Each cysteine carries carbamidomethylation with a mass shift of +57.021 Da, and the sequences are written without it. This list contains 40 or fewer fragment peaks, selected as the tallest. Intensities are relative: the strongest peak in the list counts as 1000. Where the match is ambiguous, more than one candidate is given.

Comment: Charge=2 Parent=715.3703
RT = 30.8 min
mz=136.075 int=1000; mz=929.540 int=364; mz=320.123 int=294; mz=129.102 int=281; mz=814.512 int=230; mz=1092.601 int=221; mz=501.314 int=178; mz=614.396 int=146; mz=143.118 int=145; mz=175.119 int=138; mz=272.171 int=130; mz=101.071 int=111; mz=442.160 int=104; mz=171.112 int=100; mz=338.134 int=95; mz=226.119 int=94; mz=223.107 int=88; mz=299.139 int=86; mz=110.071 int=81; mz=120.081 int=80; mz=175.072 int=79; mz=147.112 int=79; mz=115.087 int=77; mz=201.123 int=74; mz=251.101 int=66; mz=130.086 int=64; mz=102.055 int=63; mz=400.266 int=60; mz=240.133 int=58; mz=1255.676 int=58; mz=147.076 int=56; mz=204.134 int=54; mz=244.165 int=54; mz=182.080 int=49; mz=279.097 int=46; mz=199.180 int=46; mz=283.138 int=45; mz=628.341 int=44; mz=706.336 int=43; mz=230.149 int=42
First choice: SSYYDVTITKPR - 0.99
Modifications: none | Elemental formula: C64H100N16O21 | Monoisotopic mass: 1428.7249 Da | Precursor mass error: +0.8 ppm | Source protein: Uncharacterized protein (PTTT1_LOCUS9146, A0A8J9T0D8) | Organism: Phaeodactylum tricornutum
Fragment assignments: 136.075 imm Y | 147.076 a2 | 175.072 b2 | 175.119 y1 | 201.123 internal-VT | 223.107 internal-SY-CO | 230.149 internal-TK | 251.101 internal-SY | 272.171 y2 | 279.097 internal-YD | 320.123 b3-H2O | 338.134 b3 | 400.266 y3 | 442.160 internal-YYD | 501.314 y4 | 614.396 y5 | 628.341 y10++ | 814.512 y7 | 929.540 y8 | 1092.601 y9 | 1255.676 y10

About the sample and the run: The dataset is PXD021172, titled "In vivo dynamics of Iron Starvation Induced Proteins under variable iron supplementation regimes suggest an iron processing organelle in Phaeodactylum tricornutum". Taxon: Phaeodactylum tricornutum. Experimental condition: material: cells. Enzyme used for proteolysis: trypsin. The instrument in this experiment was Q Exactive Plus.